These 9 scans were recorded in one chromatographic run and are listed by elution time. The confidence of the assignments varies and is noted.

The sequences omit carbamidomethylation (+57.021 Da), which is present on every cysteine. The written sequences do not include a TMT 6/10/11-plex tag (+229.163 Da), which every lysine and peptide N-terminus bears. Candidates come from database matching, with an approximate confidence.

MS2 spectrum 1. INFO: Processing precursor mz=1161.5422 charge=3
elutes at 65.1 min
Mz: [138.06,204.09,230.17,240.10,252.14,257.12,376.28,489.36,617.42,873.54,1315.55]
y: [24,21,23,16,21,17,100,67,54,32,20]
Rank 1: M(ox)AEESSSSSSSSS(ph)PTAATSQQQQQQQLK (35%); M(ox)AEESSSSSSSSSPTAATS(ph)QQQQQQQLK (5%); another sequence or form (60%)
The site of the modification is ambiguous.
Assignments (top candidate):
y(1)+ 376.28
y(2)+ 489.36
y(3)+ 617.42
y(5)+ 873.54
b(11)+ 1315.55
internal QQ 257.12
intact tag 230.17

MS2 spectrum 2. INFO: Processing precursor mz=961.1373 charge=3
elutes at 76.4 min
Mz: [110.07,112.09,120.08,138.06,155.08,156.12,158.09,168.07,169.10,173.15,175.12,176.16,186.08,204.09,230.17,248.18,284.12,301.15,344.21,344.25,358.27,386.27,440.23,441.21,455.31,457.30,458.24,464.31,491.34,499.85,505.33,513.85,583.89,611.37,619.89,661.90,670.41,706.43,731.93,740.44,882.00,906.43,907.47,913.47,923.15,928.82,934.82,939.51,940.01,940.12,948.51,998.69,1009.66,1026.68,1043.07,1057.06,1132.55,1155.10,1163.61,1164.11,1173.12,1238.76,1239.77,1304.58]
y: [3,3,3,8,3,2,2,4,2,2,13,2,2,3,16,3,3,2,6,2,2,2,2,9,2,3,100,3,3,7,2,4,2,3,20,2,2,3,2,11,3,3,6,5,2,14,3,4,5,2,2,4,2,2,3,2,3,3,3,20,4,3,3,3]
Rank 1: RKPSVPDTAS(ph)PADDSFVDPGER (90%)
Chemical formula: C115[13C]8H196N31[15N]2O44P
Error: -5.5 ppm
Backbone bonds with an ion: 9 of 21
Source protein: SH2/SH3 adapter protein Nck1 (Nck1, Q99M51)
Organism: Mus musculus
Assignments:
y(1)+ 175.12
y(4)+ 458.24
y(8)+ 906.43
y(12)+ 1304.58
b(1)+ 386.27
b(4)++ 464.31
b(5)+ 1026.68
b(5)++ 513.85
b(7)+ 1238.76
b(7)++ 619.89
b(8)++ 670.41
y(1)-NH3+ 158.09
y(4)-H2O+ 440.23
y(4)-NH3+ 441.21
b(4)-H2O++ 455.31
b(5)-NH3+ 1009.66
b(5)-NH3++ 505.33
b(7)-NH3++ 611.37
b(8)-NH3++ 661.90
b(10)-H3PO4++ 740.44
b(13)-H3PO4++ 882.00
b(14)-H3PO4++ 939.51
b(18)-H3PO4++ 1163.61
a(5)+ 998.69
internal PG 155.08
internal PA 169.10
internal PAD 284.12
imm(R-NH3) 112.09
imm(F) 120.08
intact tag 230.17
b(14)-H3PO4++ 13C 940.01
b(7)+ 13C 1239.77

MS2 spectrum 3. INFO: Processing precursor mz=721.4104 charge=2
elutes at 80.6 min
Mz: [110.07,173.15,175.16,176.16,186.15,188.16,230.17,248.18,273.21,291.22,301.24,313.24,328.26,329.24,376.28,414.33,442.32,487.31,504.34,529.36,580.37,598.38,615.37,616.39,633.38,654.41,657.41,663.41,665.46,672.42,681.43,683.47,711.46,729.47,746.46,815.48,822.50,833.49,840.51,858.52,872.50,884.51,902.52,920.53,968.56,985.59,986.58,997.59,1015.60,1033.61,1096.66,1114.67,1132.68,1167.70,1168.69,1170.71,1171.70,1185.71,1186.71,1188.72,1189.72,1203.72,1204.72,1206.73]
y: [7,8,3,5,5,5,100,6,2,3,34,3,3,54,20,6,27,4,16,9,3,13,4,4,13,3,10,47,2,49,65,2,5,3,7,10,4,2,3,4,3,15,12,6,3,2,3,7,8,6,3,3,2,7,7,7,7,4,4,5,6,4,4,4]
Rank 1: VISS(ph)IEQK (95%)
Chemical formula: C55[13C]8H111N12[15N]2O21P
Error: +4.7 ppm
Backbone bonds with an ion: 7 of 7
Assignments:
y(1)+ 376.28
y(2)+ 504.34
y(3)+ 633.38
y(4)+ 746.46
b(1)+ 329.24
b(2)+ 442.32
b(3)+ 529.36
y(2)-NH3+ 487.31
y(3)-H2O+ 615.37
y(5)-H3PO4+ 815.48
y(6)-H3PO4+ 902.52
y(7)-H3PO4+ 1015.60
b(4)-H3PO4+ 598.38
b(5)-H3PO4+ 711.46
b(6)-H3PO4+ 840.51
b(7)-H3PO4+ 968.56
a(1)+ 301.24
a(2)+ 414.33
parent-H3PO4++ 672.42
intact tag 230.17

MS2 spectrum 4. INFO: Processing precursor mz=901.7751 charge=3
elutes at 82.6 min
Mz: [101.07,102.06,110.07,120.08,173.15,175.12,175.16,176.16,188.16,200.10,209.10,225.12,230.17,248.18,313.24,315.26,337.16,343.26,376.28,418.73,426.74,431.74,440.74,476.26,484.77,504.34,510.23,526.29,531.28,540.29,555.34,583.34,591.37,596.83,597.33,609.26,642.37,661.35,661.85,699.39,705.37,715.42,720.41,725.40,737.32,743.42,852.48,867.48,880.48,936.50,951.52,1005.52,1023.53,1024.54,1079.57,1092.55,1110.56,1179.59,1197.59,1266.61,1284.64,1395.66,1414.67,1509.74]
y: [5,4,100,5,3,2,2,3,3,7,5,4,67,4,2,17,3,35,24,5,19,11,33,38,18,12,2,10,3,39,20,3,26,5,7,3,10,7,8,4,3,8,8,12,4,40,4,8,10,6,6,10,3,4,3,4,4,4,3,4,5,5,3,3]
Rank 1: IPDSTHAQLESSSSS(ph)FESQK (75%); IPDSTHAQLESSSS(ph)SFESQK (10%); IPDSTHAQLESSS(ph)SSFESQK (5%)
The site of the modification is ambiguous.
Source protein: Regulating synaptic membrane exocytosis protein 2 (Rims2, Q9EQZ7)
Organism: Mus musculus
Assignments (top candidate):
y(1)+ 376.28
y(2)+ 504.34
y(3)+ 591.37
y(4)+ 720.41
y(5)+ 867.48
b(1)+ 343.26
b(3)+ 555.34
b(4)+ 642.37
b(5)+ 743.42
b(6)+ 880.48
b(6)++ 440.74
b(7)+ 951.52
b(7)++ 476.26
b(8)+ 1079.57
b(8)++ 540.29
b(9)++ 596.83
b(10)++ 661.35
y(6)-H3PO4+ 936.50
y(7)-H3PO4+ 1023.53
y(8)-H3PO4+ 1110.56
y(9)-H3PO4+ 1197.59
y(10)-H3PO4+ 1284.64
b(5)-H2O+ 725.40
b(6)-H2O++ 431.74
b(8)-H2O++ 531.28
a(1)+ 315.26
a(5)+ 715.42
a(6)+ 852.48
internal AQ 200.10
internal HA 209.10
internal HAQ 337.16
internal PDSTHA 609.26
imm(Q) 101.07
imm(E) 102.06
imm(H) 110.07
imm(F) 120.08
intact tag 230.17
b(9)++ 13C 597.33
b(10)++ 13C 661.85
y(7)-H3PO4+ 13C 1024.54

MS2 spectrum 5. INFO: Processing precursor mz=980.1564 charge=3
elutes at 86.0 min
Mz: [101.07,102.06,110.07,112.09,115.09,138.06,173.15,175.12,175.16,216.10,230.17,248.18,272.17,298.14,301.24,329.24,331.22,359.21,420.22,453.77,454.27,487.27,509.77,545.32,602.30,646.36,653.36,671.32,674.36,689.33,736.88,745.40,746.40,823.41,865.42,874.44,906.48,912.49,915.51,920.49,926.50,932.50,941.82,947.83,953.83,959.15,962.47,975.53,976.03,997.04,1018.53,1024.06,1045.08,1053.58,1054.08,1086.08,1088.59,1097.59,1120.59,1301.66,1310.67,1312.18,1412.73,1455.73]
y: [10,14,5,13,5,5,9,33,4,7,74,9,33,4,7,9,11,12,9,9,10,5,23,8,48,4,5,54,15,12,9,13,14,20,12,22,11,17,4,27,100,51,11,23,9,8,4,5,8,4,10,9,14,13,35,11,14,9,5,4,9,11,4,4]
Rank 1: EQDS(ph)PPM(ox)KPGALDAIREETGSR (90%)
Chemical formula: C114[13C]8H203N32[15N]2O45PS
Error: +5.6 ppm
Backbone bonds with an ion: 6 of 21
Source protein: Reticulon-1 (Rtn1, Q8K0T0)
Organism: Mus musculus
Assignments:
y(1)+ 175.12
y(4)+ 420.22
y(9)+ 1018.53
y(9)++ 509.77
b(1)+ 359.21
b(2)+ 487.27
b(3)+ 602.30
b(4)-H3PO4+ 671.32
b(6)-H3PO4+ 865.42
a(1)+ 331.22
imm(Q) 101.07
imm(E) 102.06
imm(R-NH3) 112.09
intact tag 230.17

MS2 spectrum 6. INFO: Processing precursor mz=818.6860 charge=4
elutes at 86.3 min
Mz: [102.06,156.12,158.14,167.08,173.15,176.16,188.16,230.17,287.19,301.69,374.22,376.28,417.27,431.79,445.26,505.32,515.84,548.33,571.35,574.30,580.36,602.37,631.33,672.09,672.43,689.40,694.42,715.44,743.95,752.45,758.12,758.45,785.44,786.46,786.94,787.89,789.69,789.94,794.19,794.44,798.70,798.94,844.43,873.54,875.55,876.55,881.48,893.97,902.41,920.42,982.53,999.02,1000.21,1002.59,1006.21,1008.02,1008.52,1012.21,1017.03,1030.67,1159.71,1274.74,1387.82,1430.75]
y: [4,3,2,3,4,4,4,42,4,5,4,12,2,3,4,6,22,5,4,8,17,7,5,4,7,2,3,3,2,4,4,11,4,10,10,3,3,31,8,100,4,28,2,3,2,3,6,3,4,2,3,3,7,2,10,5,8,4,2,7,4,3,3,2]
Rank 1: GSAEGSS(ph)DEEGKLVIDEPAKEK (50%); GSAEGS(ph)SDEEGKLVIDEPAKEK (45%)
The site of the modification is ambiguous.
Source protein: Hepatoma-derived growth factor (Hdgf, P51859)
Organism: Mus musculus
Assignments (top candidate):
y(1)+ 376.28
y(2)+ 505.32
y(3)++ 431.79
y(5)+ 1030.67
y(5)++ 515.84
y(6)+ 1159.71
y(6)++ 580.36
y(7)+ 1274.74
y(8)+ 1387.82
y(8)++ 694.42
y(9)++ 743.95
y(12)+++ 672.09
y(14)+++ 758.12
b(1)+ 287.19
b(2)+ 374.22
b(3)+ 445.26
b(4)+ 574.30
b(5)+ 631.33
y(6)-H2O++ 571.35
b(8)-H3PO4+ 902.41
b(12)-H3PO4++ 787.89
b(13)-H3PO4++ 844.43
b(14)-H3PO4++ 893.97
b(16)-H3PO4++ 1008.02
a(3)+ 417.27
parent-H3PO4++++ 794.19
imm(E) 102.06
intact tag 230.17
y(12)+++ 13C 672.43
y(14)+++ 13C 758.45
b(16)-H3PO4++ 13C 1008.52

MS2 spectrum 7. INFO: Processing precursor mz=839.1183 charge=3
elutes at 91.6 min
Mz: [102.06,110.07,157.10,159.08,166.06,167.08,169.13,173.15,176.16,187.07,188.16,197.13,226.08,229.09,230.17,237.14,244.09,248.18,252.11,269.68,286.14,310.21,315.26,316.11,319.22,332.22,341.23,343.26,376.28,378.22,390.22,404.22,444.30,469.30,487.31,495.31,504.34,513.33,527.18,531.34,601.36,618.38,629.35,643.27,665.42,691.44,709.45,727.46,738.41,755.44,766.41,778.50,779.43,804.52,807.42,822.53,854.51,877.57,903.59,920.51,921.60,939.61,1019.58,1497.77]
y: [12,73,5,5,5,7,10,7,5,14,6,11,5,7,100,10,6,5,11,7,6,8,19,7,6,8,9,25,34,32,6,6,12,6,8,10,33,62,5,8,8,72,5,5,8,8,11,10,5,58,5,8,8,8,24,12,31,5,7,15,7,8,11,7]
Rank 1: ITS(ph)PVLVGEENNVVHNQK (99%)
Chemical formula: C101[13C]8H182N27[15N]2O36P
Error: +3.2 ppm
Backbone bonds with an ion: 10 of 17
Source protein: Rho guanine nucleotide exchange factor 12 (Arhgef12, Q8R4H2)
Organism: Mus musculus
Assignments:
y(1)+ 376.28
y(2)+ 504.34
y(3)+ 618.38
y(4)+ 755.44
y(4)++ 378.22
y(5)+ 854.51
b(1)+ 343.26
b(2)+ 444.30
b(5)+ 807.42
b(6)+ 920.51
b(7)+ 1019.58
y(2)-NH3+ 487.31
y(3)-NH3+ 601.36
y(4)-NH3+ 738.41
b(3)-H3PO4+ 513.33
b(5)-H3PO4+ 709.45
b(6)-H3PO4+ 822.53
b(7)-H3PO4+ 921.60
a(1)+ 315.26
a(5)+ 779.43
internal VG 157.10
internal GE-CO 159.08
internal PV-CO 169.13
internal GE 187.07
internal PV 197.13
internal EN-H2O 226.08
internal NN 229.09
internal VH 237.14
internal EN 244.09
internal HN 252.11
internal VGE 286.14
internal PVL 310.21
internal GEE 316.11
imm(E) 102.06
imm(H) 110.07
intact tag 230.17

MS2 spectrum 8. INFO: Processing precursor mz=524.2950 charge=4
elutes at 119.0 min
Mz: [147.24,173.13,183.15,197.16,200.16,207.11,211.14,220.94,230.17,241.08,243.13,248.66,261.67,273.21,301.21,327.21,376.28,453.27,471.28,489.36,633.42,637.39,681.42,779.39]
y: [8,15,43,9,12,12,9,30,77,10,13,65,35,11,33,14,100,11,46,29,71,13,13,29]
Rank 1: ATS(ph)PLIEETPIGSIK (80%); AT(ph)SPLIEETPIGSIK (10%)
The site of the modification is ambiguous.
Source protein: Ankyrin-2 (Ank2, Q8C8R3)
Organism: Mus musculus
Assignments (top candidate):
y(1)+ 376.28
y(2)+ 489.36
y(4)+ 633.42
b(1)+ 301.21
b(5)+ 779.39
b(3)-H3PO4+ 471.28
b(5)-H3PO4+ 681.42
a(1)+ 273.21
internal PL-CO 183.15
internal PL 211.14
internal IE 243.13
intact tag 230.17

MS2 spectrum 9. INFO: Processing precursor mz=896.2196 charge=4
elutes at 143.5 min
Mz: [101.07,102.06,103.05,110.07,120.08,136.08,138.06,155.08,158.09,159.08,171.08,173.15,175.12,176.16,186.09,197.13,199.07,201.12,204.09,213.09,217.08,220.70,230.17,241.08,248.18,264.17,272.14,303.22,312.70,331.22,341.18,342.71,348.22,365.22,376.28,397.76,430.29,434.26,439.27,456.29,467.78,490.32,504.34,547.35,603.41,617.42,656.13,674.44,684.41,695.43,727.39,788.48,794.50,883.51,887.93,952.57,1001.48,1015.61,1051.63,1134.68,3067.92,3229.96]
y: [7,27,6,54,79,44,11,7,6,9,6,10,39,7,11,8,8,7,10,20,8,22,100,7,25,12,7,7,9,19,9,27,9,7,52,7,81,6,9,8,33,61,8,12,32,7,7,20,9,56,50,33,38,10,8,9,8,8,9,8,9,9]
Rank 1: TVPPAVT(ph)GVTFLSGGQSEEEASINLNAINK (40%); TVPPAVTGVT(ph)FLSGGQSEEEASINLNAINK (20%); TVPPAVTGVTFLS(ph)GGQSEEEASINLNAINK (10%); TVPPAVTGVTFLSGGQS(ph)EEEASINLNAINK (10%); another sequence or form (20%)
The site of the modification is ambiguous.
Assignments (top candidate):
y(1)+ 376.28
y(2)+ 490.32
y(3)+ 603.41
y(4)+ 674.44
y(5)+ 788.48
y(7)+ 1015.61
b(1)+ 331.22
b(2)+ 430.29
b(5)+ 695.43
b(6)+ 794.50
b(10)-H3PO4+ 1134.68
a(1)+ 303.22
internal VPPA 365.22
imm(Q) 101.07
imm(E) 102.06
imm(F) 120.08
intact tag 230.17

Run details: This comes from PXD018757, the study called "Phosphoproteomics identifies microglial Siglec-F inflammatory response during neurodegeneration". Species: Mus musculus. Recorded for this sample: method: TMT labelled, phosphopeptide enrichment, LC-MS/MS. The digest was prepared with trypsin. For these spectra the fragmentation method was HCD.